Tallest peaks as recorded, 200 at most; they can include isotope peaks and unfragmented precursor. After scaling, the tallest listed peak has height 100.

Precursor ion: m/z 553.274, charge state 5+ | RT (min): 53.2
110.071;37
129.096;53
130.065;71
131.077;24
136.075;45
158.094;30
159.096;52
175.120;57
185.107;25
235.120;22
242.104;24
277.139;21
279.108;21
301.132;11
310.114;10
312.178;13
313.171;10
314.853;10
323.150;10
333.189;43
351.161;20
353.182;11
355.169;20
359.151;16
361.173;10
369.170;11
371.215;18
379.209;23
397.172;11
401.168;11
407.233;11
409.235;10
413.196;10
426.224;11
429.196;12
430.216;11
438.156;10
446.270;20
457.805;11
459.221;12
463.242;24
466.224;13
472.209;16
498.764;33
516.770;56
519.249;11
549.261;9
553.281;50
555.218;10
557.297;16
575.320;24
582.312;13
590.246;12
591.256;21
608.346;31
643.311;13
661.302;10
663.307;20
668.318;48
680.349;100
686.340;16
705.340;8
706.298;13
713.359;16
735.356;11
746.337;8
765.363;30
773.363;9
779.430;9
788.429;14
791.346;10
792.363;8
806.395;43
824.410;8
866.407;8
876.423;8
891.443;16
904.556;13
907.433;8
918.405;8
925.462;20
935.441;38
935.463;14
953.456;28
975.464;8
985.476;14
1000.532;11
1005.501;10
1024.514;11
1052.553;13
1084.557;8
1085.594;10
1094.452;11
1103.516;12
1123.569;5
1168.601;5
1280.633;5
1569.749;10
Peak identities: 175.120: y1 +R, 333.189: y3 +SA, 446.270: y4 +I, 575.320: y5 +E, 891.443: y8 +TSQ, 680.349: b6, 953.456: b8 +WS, 1123.569: b10 +VA, 158.094: y1-NH3, 557.297: y5-H2O, 686.340: y6-NH3, 519.249: y9-NH3++, 277.139: b2-NH3, 935.441: b8-H2O, 925.462: a8, 553.281: p^5, 110.071: imm(H), 136.075: imm(Y)
Sequences that fit:
1. RHIGTDWSVAIDDKNYTSQEISAR, probability 90%
Modifications: none; Elemental formula: C118H184N36O41; Theoretical neutral mass: 2761.3420 Da; Share of listed intensity explained: 30%; Cleavages seen: 8 of 23; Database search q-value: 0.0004; Protein's organism: Corynebacterium glutamicum; Observed mass: 2761.334 Da

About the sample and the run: The material is from Corynebacterium glutamicum ATCC 13032. Sample details: strain: ATCC 13032; genotype: wild type; material: cells; medium: glucose minimal medium; time: late exponential phase; treatment: regular iron; dose: 36 µM iron. The protein sample was treated with trypsin for digestion. Mass spectrometer: TripleTOF 6600.